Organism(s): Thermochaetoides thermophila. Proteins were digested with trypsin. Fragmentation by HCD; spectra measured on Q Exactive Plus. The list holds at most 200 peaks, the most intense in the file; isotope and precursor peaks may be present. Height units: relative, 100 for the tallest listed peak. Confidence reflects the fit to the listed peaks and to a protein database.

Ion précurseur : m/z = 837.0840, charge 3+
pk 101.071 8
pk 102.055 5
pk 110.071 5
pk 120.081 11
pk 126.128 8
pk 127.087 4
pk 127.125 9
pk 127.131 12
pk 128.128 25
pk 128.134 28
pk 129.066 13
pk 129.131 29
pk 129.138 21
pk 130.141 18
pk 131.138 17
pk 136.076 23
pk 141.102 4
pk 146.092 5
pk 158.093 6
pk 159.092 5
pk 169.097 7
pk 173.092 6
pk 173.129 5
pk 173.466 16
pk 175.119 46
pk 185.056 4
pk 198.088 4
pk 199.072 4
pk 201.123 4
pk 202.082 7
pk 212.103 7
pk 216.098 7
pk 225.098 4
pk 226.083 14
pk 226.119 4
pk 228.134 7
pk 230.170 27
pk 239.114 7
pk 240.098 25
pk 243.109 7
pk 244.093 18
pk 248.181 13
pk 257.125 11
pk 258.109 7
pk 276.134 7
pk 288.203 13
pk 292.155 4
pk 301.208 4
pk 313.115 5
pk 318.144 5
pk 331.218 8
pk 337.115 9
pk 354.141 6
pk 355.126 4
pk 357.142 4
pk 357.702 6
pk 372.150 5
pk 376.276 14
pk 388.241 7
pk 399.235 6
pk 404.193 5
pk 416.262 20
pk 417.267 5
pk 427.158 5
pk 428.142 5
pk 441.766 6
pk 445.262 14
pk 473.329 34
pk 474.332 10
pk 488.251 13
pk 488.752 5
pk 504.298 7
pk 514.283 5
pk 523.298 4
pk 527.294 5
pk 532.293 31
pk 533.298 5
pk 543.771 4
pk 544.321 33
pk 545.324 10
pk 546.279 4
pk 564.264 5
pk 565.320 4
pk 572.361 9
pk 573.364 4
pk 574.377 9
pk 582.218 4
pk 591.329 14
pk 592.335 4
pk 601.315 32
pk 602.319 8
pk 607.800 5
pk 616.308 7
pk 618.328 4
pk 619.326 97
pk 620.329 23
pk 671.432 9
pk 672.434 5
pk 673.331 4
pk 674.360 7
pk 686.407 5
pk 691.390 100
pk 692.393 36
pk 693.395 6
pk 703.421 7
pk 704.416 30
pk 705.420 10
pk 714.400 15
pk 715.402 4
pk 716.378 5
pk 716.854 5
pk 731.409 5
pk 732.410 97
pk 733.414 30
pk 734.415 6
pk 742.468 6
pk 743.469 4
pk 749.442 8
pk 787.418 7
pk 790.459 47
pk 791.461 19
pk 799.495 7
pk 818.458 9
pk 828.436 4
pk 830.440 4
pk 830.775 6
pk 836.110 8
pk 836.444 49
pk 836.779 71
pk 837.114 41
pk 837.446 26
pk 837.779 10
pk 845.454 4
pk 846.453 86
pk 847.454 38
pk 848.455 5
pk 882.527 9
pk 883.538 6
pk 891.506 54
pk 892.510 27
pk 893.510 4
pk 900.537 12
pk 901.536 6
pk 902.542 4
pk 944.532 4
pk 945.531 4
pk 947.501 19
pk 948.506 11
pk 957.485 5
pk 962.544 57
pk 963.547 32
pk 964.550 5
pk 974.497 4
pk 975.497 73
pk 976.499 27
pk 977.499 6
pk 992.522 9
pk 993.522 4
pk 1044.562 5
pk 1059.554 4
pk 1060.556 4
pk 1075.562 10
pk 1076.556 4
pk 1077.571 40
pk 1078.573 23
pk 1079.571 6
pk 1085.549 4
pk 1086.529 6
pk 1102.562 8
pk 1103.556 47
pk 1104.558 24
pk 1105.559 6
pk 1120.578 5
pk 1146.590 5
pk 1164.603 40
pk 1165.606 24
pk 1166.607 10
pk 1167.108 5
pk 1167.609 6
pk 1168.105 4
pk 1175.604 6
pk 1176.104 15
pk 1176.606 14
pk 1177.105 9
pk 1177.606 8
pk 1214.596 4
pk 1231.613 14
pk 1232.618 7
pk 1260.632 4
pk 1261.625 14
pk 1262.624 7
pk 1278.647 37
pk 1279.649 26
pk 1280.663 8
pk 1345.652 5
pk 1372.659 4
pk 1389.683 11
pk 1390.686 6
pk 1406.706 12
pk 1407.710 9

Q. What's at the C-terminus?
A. Arginine, i.e. R.

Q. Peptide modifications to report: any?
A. Yes, modified as follows: a TMT 6/10/11-plex tag on the N-terminus.

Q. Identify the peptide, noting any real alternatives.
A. (+229.16)-TGGSSLNEQQNSDATVFQQIR
Assignment confidence: very likely

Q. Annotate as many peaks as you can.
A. 691.390 [y5], 619.326 [b5], 732.410 [b6], 846.453 [b7], 975.497 [b8], 962.544 [y8], 891.506 [y7], 1103.556 [b9], 790.459 [y6], 175.119 [y1], 1077.571 [y9], 1164.603 [y10], 847.454 [b7 13C], 1278.647 [y11], 692.393 [y5 13C], 544.321 [y4], 601.315 [b5-H2O], 963.547 [y8 13C], 532.293 [b4], 704.416 [a6], 733.414 [b6 13C], 129.131 [reporter ion], 128.134 [reporter ion], 976.499 [b8 13C], 230.170 [intact tag], 892.510 [y7 13C], 1279.649 [y11 13C], 240.098 [EQ-H2O internal], 128.128 [reporter ion], 1104.558 [b9 13C], 1165.606 [y10 13C], 1078.573 [y9 13C], 620.329 [b5 13C], 129.138 [reporter ion], 416.262 [y3], 947.501 [a8], 791.461 [y6 13C], 130.141 [reporter ion], 244.093 [NE internal], 131.138 [reporter ion], 714.400 [b6-H2O], 591.329 [a5], 1261.625 [y11-NH3], 1231.613 [b10], 445.262 [b3], 226.083 [NE-H2O internal], 288.203 [y2], 127.131 [reporter ion], 1406.706 [y12], 257.125 [QQ internal], 120.081 [imm(F)], 948.506 [a8 13C], 1389.683 [y12-NH3], 705.420 [a6 13C], 545.324 [y4 13C], 1166.607 [y10 13C2], 1075.562 [a9], 127.125 [reporter ion], 1407.710 [y12 13C], 818.458 [a7], 126.128 [reporter ion], 1280.663 [y11 13C2], 331.218 [b1], 101.071 [imm(Q)], 602.319 [b5-H2O 13C], 1232.618 [b10 13C], 1262.624 [y11-NH3 13C], 243.109 [QN internal], 258.109 [EQ internal], 276.134 [FQ internal], 504.298 [a4], 216.098 [NE-CO internal], 202.082 [NS internal], 388.241 [b2], 228.134 [LN internal], 674.360 [y5-NH3], 399.235 [y3-NH3], 1105.559 [b9 13C2], 1079.571 [y9 13C2], 1167.609 [y10 13C3], 1390.686 [y12-NH3 13C], 693.395 [y5 13C2], 977.499 [b8 13C2], 1086.529 [b9-NH3], 354.141 [NEQ-H2O internal], 158.093 [y1-NH3], 173.092 [AT internal], 734.415 [b6 13C2], 173.129 [SL-CO internal], 1146.590 [y10-H2O], 102.055 [imm(E)], 957.485 [b8-H2O], 964.550 [y8 13C2], 372.150 [NEQ internal], 404.193 [FQQ internal], 417.267 [y3 13C], 848.455 [b7 13C2], 533.298 [b4 13C], 514.283 [b4-H2O], 527.294 [y4-NH3], 1345.652 [b11], 1260.632 [y11-H2O], 715.402 [b6-H2O 13C], 1060.556 [y9-H2O 13C], 944.532 [y8-H2O], 893.510 [y7 13C2], 945.531 [y8-H2O 13C], 828.436 [b7-H2O], 592.335 [a5 13C], 1076.556 [a9 13C], 1214.596 [b10-NH3], 201.123 [SL internal], 1085.549 [b9-H2O], 1059.554 [y9-H2O]

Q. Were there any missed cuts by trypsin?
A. It has none.

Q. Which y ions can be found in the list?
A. y1, y2, y3, y4, y5, y6, y7, y8, y9, y10, y11 and y12.

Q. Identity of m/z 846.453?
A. The peak at m/z 846.453 is b7: the first 7 residues (TGGSSLN), charge 1+.

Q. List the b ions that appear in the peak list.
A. b1, b2, b3, b4, b5, b6, b7, b8, b9, b10 and b11.